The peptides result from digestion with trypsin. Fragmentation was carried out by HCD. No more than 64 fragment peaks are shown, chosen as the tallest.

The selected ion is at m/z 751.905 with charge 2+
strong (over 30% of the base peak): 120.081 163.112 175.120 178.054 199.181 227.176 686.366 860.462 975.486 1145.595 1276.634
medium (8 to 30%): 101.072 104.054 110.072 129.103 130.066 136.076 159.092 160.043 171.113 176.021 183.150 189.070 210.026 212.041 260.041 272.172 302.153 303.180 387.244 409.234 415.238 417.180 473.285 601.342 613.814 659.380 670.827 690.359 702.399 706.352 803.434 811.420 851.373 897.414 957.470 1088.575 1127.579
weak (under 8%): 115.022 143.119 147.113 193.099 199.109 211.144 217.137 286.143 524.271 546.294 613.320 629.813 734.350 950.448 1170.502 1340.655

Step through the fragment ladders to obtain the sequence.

The precursor at m/z 751.905, charge 2+, has a neutral mass of 1501.795 Da.

Reading from the C-terminal end, the y series starts at water plus a proton (19.018):
y1 175.120: +156.102 = R
y2 303.180: +128.060 = Q
y4 473.285: +170.105 = tentatively A + V, or G + L/I, order unknown
y5 601.342: +128.057 = Q
y6 702.399: +101.057 = T
y7 803.434: +101.035 = T
y8 860.462: +57.028 = G
y9 975.486: +115.024 = D
y10 1088.575: +113.089 = L/I
y11 1145.595: +57.020 = G
y12 1276.634: +131.039 = M
Whole peptide (MH+) minus the last y ion: 226.17 = a mass that would fit L/I + L/I

b series, N-terminal end first, starting from the mass of a proton (1.007):
b2 227.176: +226.169 = a mass that would fit L/I + L/I
b4 415.238: +188.062 = tentatively G + M, or S + T, order unknown

Putting the steps together: [226.169 Da]MGLDGTTQ[170.105 Da]QR. This is not a full sequence. Read L as L or I.

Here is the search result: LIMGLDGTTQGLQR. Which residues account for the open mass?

The gap of 226.169 is LI, calculated 226.168.
The gap of 170.105 is GL, calculated 170.106.
The whole peptide comes to 1501.792 Da, against 1501.795 measured.

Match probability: 99%
Matched peaks:
101.072	immonium Q
104.054	immonium M
143.119	internal GL-CO
171.113	internal GL
175.120	y1
189.070	internal MG
199.181	a2
227.176	b2
286.143	internal GLD
302.153	internal IMG
303.180	y2
387.244	a4
415.238	b4
417.180	internal MGLD
473.285	y4
601.342	y5
629.813	y12-H2O(2+)
686.366	y13-H2O(2+)
702.399	y6
803.434	y7
860.462	y8
957.470	y9-H2O
975.486	y9
1088.575	y10
1127.579	y11-H2O
1145.595	y11
1276.634	y12